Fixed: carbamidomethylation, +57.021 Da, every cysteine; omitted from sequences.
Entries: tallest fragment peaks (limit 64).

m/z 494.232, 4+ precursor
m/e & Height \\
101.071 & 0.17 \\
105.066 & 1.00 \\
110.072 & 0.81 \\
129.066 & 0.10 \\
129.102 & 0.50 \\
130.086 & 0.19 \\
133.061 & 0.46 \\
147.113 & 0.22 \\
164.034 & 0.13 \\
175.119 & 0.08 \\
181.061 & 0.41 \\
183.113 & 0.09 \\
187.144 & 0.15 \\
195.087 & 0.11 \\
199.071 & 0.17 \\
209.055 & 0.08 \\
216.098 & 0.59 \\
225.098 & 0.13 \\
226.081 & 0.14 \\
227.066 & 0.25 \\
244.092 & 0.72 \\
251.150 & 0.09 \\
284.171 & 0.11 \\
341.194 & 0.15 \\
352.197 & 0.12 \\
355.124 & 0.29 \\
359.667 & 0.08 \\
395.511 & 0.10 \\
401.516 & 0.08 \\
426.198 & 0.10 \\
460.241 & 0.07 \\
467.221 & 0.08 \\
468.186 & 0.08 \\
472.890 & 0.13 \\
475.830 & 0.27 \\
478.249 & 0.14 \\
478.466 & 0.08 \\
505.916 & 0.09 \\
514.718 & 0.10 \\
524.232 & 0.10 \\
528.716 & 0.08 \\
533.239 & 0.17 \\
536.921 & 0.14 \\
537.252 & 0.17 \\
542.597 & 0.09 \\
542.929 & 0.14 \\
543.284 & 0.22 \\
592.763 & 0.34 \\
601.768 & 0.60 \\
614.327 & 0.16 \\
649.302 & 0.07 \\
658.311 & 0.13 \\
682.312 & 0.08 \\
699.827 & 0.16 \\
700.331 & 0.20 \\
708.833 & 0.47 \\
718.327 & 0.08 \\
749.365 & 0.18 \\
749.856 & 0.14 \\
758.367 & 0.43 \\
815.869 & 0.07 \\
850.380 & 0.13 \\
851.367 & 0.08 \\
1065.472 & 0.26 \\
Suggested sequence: SQN(+0.98)QVTIHSQDQEHGHK (0.65); SQNQ(+0.98)VTIHSQDQEHGHK (0.30)
Protein match: Semenogelin-2 (SEMG2, Q02383)
Residues: 326-342
Neutral mass: 1972.899 Da
Ion assignments (best match): {"147.113": "y1", "284.171": "y2", "341.194": "y3", "478.249": "y4", "850.380": "y7", "1065.472": "y9", "533.239": "y9^2", "601.768": "y10^2", "401.516": "y10^3", "658.311": "y11^2", "708.833": "y12^2", "472.890": "y12^3", "758.367": "y13^2", "505.916": "y13^3", "216.098": "b2", "129.102": "y1-H2O", "130.086": "y1-NH3", "460.241": "y4-H2O", "718.327": "y6-NH3", "359.667": "y6-NH3^2", "524.232": "y9-H2O^2", "592.763": "y10-H2O^2", "649.302": "y11-H2O^2", "699.827": "y12-H2O^2", "749.365": "y13-H2O^2", "749.856": "y13-NH3^2", "199.071": "b2-NH3", "195.087": "int(HG)", "225.098": "int(HS)", "244.092": "int(QN(+0.98))", "251.150": "int(IH)", "352.197": "int(TIH)", "468.186": "int(HSQD)", "101.071": "Imm-Q", "110.072": "Imm-H", "700.331": "y12-H2O^2 iso1"}

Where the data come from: The sample was sourced from Homo sapiens. Sample details: material: ejaculated spermatozoa. enzyme=trypsin. Tandem mass spectra were obtained by HCD.